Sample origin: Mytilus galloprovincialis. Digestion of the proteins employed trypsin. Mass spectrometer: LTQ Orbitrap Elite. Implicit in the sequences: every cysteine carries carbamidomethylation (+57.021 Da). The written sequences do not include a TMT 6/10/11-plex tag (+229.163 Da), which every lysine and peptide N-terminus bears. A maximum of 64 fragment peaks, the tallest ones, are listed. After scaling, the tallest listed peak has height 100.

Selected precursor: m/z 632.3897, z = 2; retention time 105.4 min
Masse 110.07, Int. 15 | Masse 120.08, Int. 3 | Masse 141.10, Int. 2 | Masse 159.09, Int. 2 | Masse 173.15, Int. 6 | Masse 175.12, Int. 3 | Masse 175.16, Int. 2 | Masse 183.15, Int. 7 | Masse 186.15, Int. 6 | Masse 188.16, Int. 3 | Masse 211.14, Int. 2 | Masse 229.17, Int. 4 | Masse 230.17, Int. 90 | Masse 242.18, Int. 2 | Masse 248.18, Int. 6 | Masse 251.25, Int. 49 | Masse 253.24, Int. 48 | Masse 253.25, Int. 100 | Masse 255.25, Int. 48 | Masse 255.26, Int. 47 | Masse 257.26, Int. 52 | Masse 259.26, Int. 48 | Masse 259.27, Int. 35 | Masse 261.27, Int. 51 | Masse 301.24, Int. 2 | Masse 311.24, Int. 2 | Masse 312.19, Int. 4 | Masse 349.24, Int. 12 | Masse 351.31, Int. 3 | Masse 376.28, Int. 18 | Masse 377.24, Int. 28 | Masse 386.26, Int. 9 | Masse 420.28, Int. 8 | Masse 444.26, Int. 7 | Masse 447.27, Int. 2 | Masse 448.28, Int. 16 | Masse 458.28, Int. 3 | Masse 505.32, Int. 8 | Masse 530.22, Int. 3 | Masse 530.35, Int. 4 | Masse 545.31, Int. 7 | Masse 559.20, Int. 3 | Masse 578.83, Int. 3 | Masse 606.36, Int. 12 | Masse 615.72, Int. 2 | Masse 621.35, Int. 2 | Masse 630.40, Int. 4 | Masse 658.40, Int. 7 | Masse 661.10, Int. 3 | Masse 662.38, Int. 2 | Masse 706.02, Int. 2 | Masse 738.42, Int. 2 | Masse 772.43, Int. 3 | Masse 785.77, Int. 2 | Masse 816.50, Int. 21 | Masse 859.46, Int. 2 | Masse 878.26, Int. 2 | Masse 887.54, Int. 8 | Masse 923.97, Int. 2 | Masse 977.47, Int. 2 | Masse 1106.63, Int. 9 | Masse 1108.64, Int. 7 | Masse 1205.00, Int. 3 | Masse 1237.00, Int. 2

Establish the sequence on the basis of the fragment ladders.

Charge 2+ and m/z 632.3897 put the neutral mass of the precursor at 1262.765 Da.

y series, C-terminal end first, starting from the mass of water plus a proton (19.018):
y1 376.28: +357.26 = K(+229.16)
y2 505.32: +129.04 = E
y3 606.36: +101.04 = T
y5 816.50: +210.14 = a gap, perhaps L/I + P
y6 887.54: +71.04 = A
Taking the last y ion from MH+ leaves 376.23 = F with the terminal +229.16

b series, read from the N-terminus, starting from a proton (1.007):
b1 377.24: +376.23 = F with the terminal +229.16
b2 448.28: +71.04 = A

Result: FA[gap 210.14]TEK, incomplete where a mass is shown.

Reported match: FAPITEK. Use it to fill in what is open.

The gap of 210.14 is PI, calculated 210.137.
Peptide mass: 1262.764 Da (calculated).

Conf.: probable
Fragment annotation: 120.08 (immonium F), 230.17 (intact tag), 349.24 (a1), 376.28 (y1), 377.24 (b1), 420.28 (a2), 448.28 (b2), 505.32 (y2), 606.36 (y3), 816.50 (y5), 887.54 (y6)